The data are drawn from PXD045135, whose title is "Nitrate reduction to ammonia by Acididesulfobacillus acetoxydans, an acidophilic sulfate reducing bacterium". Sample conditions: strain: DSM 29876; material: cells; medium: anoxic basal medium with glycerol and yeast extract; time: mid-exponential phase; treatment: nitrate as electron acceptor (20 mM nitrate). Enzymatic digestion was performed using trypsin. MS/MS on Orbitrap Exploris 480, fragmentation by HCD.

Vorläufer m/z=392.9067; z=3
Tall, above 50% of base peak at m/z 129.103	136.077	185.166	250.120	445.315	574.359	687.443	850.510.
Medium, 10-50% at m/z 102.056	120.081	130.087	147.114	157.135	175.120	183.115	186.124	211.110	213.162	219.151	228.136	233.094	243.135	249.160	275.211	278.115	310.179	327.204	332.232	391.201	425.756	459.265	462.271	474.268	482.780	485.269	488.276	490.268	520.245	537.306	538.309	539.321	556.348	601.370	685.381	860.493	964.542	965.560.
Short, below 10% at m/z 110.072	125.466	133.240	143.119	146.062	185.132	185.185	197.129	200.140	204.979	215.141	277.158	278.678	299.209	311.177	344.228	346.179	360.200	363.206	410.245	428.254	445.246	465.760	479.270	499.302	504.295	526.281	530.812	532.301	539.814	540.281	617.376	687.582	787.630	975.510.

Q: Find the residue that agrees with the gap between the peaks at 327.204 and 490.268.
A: Difference 163.064, in line with tyrosine (Y) (residue mass 163.063).

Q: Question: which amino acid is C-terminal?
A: K (lysine).

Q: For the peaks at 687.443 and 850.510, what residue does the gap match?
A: Gap of 163.067 observed, consistent with residue mass 163.063 for tyrosine (Y).

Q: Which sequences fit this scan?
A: VLNYIEIGKK
Confidence in the match: 0.99

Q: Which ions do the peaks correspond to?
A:
| m/z | ion |
|---|---|
| 147.114 | y1 |
| 275.211 | y2 |
| 332.232 | y3 |
| 445.315 | y4 |
| 574.359 | y5 |
| 687.443 | y6 |
| 344.228 | y6^2 |
| 850.510 | y7 |
| 425.756 | y7^2 |
| 964.542 | y8 |
| 482.780 | y8^2 |
| 539.321 | y9^2 |
| 213.162 | b2 |
| 327.204 | b3 |
| 490.268 | b4 |
| 129.103 | y1-H2O |
| 130.087 | y1-NH3 |
| 556.348 | y5-H2O |
| 278.678 | y5-H2O^2 |
| 474.268 | y8-NH3^2 |
| 530.812 | y9-NH3^2 |
| 310.179 | b3-NH3 |
| 185.166 | a2 |
| 299.209 | a3 |
| 462.271 | a4 |
| 186.124 | GK internal |
| 200.140 | LN-CO internal |
| 215.141 | IE-CO internal |
| 228.136 | LN internal |
| 243.135 | IE internal |
| 249.160 | YI-CO internal |
| 250.120 | NY-CO internal |
| 277.158 | YI internal |
| 278.115 | NY internal |
| 391.201 | LNY internal |
| 428.254 | EIGK internal |
| 520.245 | NYIE internal |
| 102.056 | Imm-E |
| 136.077 | Imm-Y |